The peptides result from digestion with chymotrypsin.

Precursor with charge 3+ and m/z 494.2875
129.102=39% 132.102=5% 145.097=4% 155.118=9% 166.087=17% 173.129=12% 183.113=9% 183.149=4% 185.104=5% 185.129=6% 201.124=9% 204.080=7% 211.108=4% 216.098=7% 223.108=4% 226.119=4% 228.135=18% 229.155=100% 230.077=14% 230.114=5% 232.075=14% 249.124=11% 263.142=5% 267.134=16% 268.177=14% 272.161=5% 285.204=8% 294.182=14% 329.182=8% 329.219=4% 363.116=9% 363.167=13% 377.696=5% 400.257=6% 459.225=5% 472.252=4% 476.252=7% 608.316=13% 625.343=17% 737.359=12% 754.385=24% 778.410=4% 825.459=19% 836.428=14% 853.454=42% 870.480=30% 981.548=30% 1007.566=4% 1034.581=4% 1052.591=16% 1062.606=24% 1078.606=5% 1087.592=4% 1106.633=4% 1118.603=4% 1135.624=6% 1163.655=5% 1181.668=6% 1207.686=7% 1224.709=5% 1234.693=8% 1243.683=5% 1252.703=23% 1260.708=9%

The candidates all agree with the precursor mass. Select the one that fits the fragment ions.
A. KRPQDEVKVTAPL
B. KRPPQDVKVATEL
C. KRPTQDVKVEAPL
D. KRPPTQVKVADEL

A, peptide KRPQDEVKVTAPL. How many b and y ions match? 10 for A, 2 for B, 7 for C and 2 for D.

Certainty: 0.99
Assignments:
mz,ion
132.102,y(1)+
229.155,y(2)+
285.204,b(2)+
625.343,b(5)+
754.385,b(6)+
377.696,b(6)++
853.454,b(7)+
981.548,b(8)+
1181.668,b(10)+
1252.703,b(11)+
268.177,b(2)-NH3+
608.316,b(5)-NH3+
737.359,b(6)-NH3+
836.428,b(7)-NH3+
1062.606,b(9)-H2O+
1163.655,b(10)-H2O+
1234.693,b(11)-H2O+
825.459,a(7)+
1224.709,a(11)+
173.129,int. VT-CO
183.113,int. VT-H2O
201.124,int. VT
226.119,int. PQ
272.161,int. VTA
329.219,int. KVT
400.257,int. KVTA